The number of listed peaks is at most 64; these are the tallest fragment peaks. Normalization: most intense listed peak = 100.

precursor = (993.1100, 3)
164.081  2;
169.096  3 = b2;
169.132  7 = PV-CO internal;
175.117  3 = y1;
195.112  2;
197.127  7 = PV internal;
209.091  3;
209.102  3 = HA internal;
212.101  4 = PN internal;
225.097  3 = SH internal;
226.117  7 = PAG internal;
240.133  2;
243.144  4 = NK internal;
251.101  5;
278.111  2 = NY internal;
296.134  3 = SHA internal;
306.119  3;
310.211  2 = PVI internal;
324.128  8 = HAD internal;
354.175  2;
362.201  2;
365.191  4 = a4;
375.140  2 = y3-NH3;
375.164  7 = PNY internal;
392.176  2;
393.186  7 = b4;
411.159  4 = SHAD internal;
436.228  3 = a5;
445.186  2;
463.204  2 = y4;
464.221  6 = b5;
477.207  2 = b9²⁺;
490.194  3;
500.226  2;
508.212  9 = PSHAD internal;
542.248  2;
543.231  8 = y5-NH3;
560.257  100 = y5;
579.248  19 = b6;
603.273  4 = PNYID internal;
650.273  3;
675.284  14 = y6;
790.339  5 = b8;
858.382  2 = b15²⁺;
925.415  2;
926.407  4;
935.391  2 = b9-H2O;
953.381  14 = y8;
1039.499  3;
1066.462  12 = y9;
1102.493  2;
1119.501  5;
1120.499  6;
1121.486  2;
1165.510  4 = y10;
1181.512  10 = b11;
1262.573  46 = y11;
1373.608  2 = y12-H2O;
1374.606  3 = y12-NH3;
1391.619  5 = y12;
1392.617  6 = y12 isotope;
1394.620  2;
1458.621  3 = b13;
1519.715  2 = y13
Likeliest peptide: APSHADPNYIDYNKEPVIYDDPAGC(+57.02)R (almost certain)
Modified residues: carbamidomethylation on C25
Precursor error: -9.0 ppm
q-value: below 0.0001

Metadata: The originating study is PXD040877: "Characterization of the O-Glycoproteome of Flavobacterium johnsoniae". Source species: Flavobacterium johnsoniae UW101. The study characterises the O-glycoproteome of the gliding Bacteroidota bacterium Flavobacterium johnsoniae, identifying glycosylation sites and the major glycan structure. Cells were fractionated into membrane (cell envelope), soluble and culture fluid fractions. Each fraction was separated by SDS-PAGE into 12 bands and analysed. Sample details: strain: UW101; material: soluble fraction; extract: SDS-PAGE gel bands, trypsin digest. Protease for the digest: trypsin. The spectra were recorded on Orbitrap Fusion Lumos.